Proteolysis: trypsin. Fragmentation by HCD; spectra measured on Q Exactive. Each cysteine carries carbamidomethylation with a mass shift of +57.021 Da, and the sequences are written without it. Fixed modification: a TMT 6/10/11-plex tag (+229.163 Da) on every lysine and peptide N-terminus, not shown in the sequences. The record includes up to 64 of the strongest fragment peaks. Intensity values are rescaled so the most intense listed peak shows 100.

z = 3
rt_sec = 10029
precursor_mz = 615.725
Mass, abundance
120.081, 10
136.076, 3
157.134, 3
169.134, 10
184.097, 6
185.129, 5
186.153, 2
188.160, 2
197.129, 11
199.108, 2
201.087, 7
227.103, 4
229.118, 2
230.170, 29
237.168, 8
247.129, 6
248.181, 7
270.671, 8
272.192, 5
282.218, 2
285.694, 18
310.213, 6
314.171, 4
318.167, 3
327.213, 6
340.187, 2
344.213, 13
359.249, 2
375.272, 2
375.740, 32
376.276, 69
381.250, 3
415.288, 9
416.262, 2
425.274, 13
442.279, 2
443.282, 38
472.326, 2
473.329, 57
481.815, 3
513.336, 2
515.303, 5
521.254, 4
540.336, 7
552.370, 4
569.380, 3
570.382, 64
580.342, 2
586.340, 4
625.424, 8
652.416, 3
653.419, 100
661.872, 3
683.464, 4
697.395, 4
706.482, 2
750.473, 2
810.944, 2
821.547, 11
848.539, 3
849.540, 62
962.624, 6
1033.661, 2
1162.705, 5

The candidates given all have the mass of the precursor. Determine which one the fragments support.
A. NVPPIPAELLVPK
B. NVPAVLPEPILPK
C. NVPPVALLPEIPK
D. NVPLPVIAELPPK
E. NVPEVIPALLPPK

Answer D: NVPLPVIAELPPK. Matched ions (b and y): 8 for A, 7 for B, 8 for C, 16 for D and 11 for E.

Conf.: 99%
Fragment assignments: internal IA-CO 157.13, internal VP-CO 169.13, internal IA 185.13, internal VP 197.13, internal AE 201.09, tag ion 230.17, y2²⁺ 237.17, y3²⁺ 285.69, internal VPL 310.21, internal IAE 314.17, internal ELP 340.19, b1 344.21, y1-NH3 359.25, y1 376.28, internal PVIA 381.25, a2 415.29, b2-H2O 425.27, y6²⁺ 442.28, b2 443.28, y2 473.33, b3 540.34, y3-H2O 552.37, y3 570.38, a4 625.42, b4 653.42, y4 683.46, b5 750.47, a6 821.55, b6 849.54, b7 962.62, b8 1033.66, b9 1162.71